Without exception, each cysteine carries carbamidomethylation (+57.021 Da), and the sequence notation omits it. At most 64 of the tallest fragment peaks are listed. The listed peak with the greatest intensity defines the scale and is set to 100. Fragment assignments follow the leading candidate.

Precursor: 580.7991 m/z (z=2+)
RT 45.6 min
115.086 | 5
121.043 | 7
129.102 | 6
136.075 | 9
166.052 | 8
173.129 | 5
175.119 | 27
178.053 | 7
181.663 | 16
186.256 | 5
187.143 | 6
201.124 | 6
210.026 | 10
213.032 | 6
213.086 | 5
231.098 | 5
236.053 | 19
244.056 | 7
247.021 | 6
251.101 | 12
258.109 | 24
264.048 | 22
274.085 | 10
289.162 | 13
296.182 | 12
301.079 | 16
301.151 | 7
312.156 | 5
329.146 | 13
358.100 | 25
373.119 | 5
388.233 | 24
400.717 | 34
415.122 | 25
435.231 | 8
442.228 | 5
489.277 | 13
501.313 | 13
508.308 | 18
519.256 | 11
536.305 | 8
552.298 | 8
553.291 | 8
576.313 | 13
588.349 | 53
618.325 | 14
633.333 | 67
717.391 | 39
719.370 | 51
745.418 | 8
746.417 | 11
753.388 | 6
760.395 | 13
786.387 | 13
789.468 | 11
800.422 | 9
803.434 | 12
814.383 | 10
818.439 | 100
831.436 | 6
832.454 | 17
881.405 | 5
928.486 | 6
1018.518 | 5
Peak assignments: 175.119 [y1] | 519.256 [y5] | 618.325 [y6] | 719.370 [y7] | 832.454 [y8] | 1018.518 [y10] | 258.109 [b3] | 329.146 [b4] | 442.228 [b5] | 800.422 [b9] | 301.151 [y6-NH3^2+] | 115.086 [a2]
Best candidate: AADAITVSAADR
Confidence: confident, 99%
Lower-ranked matches: n/a
Mods: none | Chemical formula: C47H81N15O19 | Calculated mass: 1159.5833 Da | Cleavages seen: 8 of 11 | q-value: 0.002 | Protein: UDP-N-acetylmuramoyl-L-alanyl-D-glutamate--2,6-diaminopimelate ligase (murE, P9WJL3) | Residues whose order the peaks leave open: S8-A9, A10-D11

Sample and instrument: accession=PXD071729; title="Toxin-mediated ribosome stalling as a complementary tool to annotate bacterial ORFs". The sample under study is from Mycobacterium tuberculosis H37Rv. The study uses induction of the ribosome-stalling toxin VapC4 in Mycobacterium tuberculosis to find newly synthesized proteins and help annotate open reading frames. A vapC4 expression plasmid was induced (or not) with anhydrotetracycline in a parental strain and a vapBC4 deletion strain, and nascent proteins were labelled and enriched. Proteins were subjected to digestion with trypsin. Instrument: Orbitrap Eclipse.